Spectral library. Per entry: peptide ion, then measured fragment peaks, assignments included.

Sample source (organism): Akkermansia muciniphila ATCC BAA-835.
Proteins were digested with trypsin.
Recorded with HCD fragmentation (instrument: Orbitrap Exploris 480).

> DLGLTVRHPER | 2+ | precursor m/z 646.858
110.071	13	imm. H
129.102	19	?
175.119	57	y(1)
201.123	12	a(2)
215.139	7	internal LT
231.124	6	?
286.140	10	b(3)
401.214	10	y(3)
460.251	7	?
512.278	7	?
532.801	7	y(9) 2+
538.275	12	y(4)
540.790	55	?
545.314	12	?
580.833	7	y(10)-NH3 2+
589.344	100	y(10) 2+
598.304	11	?
604.632	6	?
607.320	6	?
616.840	5	?
624.843	7	?
629.326	6	?
630.365	6	?
635.253	6	?
637.837	21	?
638.341	45	parent-NH3 2+
658.400	11	?
755.444	8	b(7)
757.384	6	?
761.385	6	?
795.461	11	?
837.918	6	?
849.437	7	?
877.466	14	y(7)-NH3
892.498	9	b(8)
1047.570	8	y(9)-NH3
1049.554	5	?
1090.596	6	a(10)
1118.595	29	b(10)
1136.610	6	?
Assignment confidence: very strong

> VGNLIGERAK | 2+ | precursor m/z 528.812
129.102	5	a(2)
157.097	7	b(2)
172.072	4	internal GN
200.139	7	y(2)-H2O
228.134	5	internal NL
271.140	45	b(3)
285.156	8	internal GNL
339.204	4	?
341.219	2	internal NLI
353.220	3	?
356.229	25	a(4)
374.250	4	y(3)
384.224	20	b(4)
393.744	4	y(7) 2+
398.241	3	internal GNLI
432.220	5	?
442.255	2	y(8)-NH3 2+
450.767	11	y(8) 2+
452.286	9	?
469.311	4	a(5)
479.278	21	y(9) 2+
497.311	2	b(5)
503.291	4	y(4)
519.799	4	?
520.300	7	parent-NH3 2+
542.306	3	y(5)-H2O
543.287	4	y(5)-NH3
545.307	4	?
560.315	100	y(5)
655.387	3	y(6)-H2O
656.377	3	y(6)-NH3
673.399	84	y(6)
683.385	4	?
772.401	3	?
786.484	22	y(7)
900.525	8	y(8)
910.516	2	b(9)
940.517	6	y(9)-NH3
957.548	20	y(9)
968.519	4	?
Assignment confidence: very strong

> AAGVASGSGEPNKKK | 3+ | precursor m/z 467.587
102.055	8	imm. E
115.087	52	a(2)
129.102	79	y(1)-H2O
143.081	41	b(2)
147.112	19	y(1)
157.098	19	internal GV
159.076	8	internal AS
200.103	27	b(3)
218.151	11	?
228.135	14	internal AGV
271.176	25	a(4)
275.208	10	y(2)
299.173	10	b(4)
340.197	17	internal PNK
380.207	10	?
417.730	10	?
427.267	15	?
458.260	21	?
472.764	14	y(9) 2+
486.303	31	?
498.306	12	?
505.265	13	?
507.274	12	y(10)-H2O 2+
516.277	55	y(10) 2+
542.788	19	y(11)-H2O 2+
551.796	100	y(11) 2+
601.328	14	y(12) 2+
604.334	11	?
614.395	30	y(5)
629.841	67	y(13) 2+
665.360	17	y(14) 2+
672.370	13	?
759.403	11	?
800.459	17	y(7)
816.426	15	?
887.501	13	y(8)
903.456	8	?
944.506	18	y(9)
1031.542	17	y(10)
1102.592	15	y(11)
Assignment confidence: very strong